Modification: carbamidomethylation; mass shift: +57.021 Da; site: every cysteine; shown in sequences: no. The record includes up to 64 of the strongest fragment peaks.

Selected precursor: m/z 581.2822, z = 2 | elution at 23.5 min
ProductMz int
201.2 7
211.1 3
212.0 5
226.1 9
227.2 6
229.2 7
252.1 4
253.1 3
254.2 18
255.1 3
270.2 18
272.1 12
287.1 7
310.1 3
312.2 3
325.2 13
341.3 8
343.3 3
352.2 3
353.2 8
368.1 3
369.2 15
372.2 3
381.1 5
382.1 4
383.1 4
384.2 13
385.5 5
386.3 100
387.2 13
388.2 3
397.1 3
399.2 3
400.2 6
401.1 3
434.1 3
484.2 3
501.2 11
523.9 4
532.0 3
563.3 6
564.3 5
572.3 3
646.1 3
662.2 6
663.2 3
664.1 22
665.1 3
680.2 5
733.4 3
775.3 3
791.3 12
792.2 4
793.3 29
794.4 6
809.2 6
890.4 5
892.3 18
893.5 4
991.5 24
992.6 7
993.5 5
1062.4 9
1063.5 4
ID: LGVTEM(+15.99)ENPR (0.99)
Elemental formula: C47H80N14O18S; Matched intensity: 50%; Bonds covered: 6 of 9; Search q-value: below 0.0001; Residues the ladder does not order: L1-G2, M6-E7, P9-R10
Assignments:
252.1: b3-H2O
254.2: y2-H2O
270.2: b3
272.1: y2
343.3: a4
353.2: b4-H2O
369.2: y3-NH3
386.3: y3
387.2: y3 isotope
572.3: precursor-H2O++
662.2: y5
663.2: y5 isotope
791.3: y6
792.2: y6 isotope
890.4: b8
892.3: y7
991.5: y8
992.6: y8 isotope

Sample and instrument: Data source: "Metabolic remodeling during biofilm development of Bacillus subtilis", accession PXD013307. The sample was taken from Bacillus subtilis subsp. subtilis NCIB 3610 = ATCC 6051 = DSM 10. Recorded for this sample: strain: NCIB 3610; material: pellicle biofilm cells; time: 32 h. For digestion, trypsin was used. Method used for fragmentation: HCD. Low-resolution MS/MS; allow 0.5 m/z on fragment masses.